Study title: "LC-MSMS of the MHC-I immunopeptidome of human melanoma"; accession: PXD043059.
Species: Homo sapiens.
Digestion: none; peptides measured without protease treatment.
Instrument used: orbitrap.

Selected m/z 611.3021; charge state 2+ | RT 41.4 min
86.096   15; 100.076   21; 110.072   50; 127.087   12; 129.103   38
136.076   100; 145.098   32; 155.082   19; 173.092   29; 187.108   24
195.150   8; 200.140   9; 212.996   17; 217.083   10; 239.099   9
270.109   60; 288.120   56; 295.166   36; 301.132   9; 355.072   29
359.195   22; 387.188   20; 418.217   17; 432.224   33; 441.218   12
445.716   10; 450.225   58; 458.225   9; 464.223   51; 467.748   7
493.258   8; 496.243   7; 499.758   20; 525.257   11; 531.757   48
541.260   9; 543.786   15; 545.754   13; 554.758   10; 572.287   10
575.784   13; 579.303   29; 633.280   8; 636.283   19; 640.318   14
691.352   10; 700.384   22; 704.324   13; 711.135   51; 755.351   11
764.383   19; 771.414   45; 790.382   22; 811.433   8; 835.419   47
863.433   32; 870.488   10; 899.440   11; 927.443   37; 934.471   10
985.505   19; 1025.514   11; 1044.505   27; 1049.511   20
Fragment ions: y2 at 295.166, y3 at 432.224, y5 at 636.283, y6 at 764.383, y7 at 835.419, y7^2+ at 418.217, y8 at 934.471, y8^2+ at 467.748, y9 at 1049.511, y9^2+ at 525.257, y10^2+ at 575.784, b2 at 173.092, b3 at 288.120, b4 at 387.188, b5 at 458.225, b8 at 790.382, b9 at 927.443, b9^2+ at 464.223, b10^2+ at 545.754, y5-CH4SO at 572.287, y6-CH4SO at 700.384, y7-CH4SO at 771.414, y8-CH4SO at 870.488, y9-CH4SO^2+ at 493.258, y10-CH4SO^2+ at 543.786, b2-H2O at 155.082, b3-H2O at 270.109, a2 at 145.098, a4 at 359.195, a9 at 899.440, prec-CH4SO^2+ at 579.303, internal AK at 200.140, internal TD at 217.083, internal HY at 301.132, immonium L/I at 86.096, immonium H at 110.072, immonium Y at 136.076
Call: ATDVAKGM(ox)HYL
Confidence in the match: near certain, 99%
Competing matches: nothing close
Chemical formula: C53H84N14O17S; Precursor mass error: +3.0 ppm; Cleavages seen: 9 of 10; Source protein: Mitogen-activated protein kinase kinase kinase 20 (MAP3K20, Q9NYL2); Species: Homo sapiens; Observed mass: 1220.590 Da; Residues the ladder does not order: G7-M8